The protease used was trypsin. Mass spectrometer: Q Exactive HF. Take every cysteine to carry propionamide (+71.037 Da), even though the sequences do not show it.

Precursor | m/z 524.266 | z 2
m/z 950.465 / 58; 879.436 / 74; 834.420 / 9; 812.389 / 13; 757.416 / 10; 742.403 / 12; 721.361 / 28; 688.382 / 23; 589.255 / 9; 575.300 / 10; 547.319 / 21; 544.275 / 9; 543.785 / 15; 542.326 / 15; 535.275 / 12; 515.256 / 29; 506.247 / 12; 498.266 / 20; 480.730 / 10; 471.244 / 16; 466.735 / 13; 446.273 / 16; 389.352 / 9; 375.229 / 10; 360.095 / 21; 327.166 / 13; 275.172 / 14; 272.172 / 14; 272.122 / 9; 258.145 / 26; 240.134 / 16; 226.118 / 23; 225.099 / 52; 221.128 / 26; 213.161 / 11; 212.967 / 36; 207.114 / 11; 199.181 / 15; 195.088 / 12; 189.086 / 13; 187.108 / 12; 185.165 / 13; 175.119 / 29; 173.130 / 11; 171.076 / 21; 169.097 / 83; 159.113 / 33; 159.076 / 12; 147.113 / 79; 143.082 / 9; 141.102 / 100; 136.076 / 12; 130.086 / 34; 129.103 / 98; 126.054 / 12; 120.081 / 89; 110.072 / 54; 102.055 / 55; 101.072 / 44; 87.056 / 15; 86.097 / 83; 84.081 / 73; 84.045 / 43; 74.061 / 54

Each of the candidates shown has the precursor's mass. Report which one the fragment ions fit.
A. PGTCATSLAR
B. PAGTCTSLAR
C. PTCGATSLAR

Select B (PAGTCTSLAR). Matches (b and y ions) = 4 for A, 9 for B and 4 for C.

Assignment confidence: 99%
Assigned peaks: 141.102 a2, 169.097 b2, 86.097 immonium L/I, 879.436 y8, 950.465 y9, 74.061 immonium T, 515.256 prec-H2O(2+), 175.119 y1, 721.361 y6, 226.118 b3, 547.319 y5, 446.273 y4, 466.735 y9-H2O(2+), 327.166 b4